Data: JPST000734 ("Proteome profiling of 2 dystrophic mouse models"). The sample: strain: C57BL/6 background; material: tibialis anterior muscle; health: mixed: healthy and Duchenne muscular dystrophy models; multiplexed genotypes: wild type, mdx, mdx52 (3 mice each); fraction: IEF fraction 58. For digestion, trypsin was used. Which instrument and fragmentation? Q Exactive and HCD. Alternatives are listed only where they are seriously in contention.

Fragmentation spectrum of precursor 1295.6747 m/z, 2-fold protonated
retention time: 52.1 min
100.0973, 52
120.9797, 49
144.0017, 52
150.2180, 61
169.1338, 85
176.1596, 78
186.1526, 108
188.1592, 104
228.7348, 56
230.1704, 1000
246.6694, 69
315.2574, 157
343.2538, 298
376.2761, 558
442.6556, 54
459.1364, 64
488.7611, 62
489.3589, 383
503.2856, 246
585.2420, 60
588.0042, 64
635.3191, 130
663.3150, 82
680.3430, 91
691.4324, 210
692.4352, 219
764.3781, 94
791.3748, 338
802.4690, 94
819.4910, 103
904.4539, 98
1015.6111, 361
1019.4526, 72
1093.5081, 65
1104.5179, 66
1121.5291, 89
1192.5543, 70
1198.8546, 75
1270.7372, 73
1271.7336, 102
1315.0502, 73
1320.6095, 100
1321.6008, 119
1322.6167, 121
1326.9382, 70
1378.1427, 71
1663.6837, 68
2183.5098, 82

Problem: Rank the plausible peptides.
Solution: (+229.16)-LC(+57.02)C(+57.02)QLSEAEPGTPVQW(+15.99)LK(+229.16) (90%)

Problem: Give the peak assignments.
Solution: 230.1704 = intact tag, 315.2574 = a1, 343.2538 = b1, 376.2761 = y1, 489.3589 = y2, 503.2856 = b2, 635.3191 = a3, 663.3150 = b3, 691.4324 = y3, 791.3748 = b4, 802.4690 = y4-NH3, 819.4910 = y4, 904.4539 = b5, 1015.6111 = y6, 1270.7372 = y9, 1271.7336 = y9 13C, 1320.6095 = b9

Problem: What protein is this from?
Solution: Obscurin (Obscn, A2AAJ9), residues 5032 to 5049.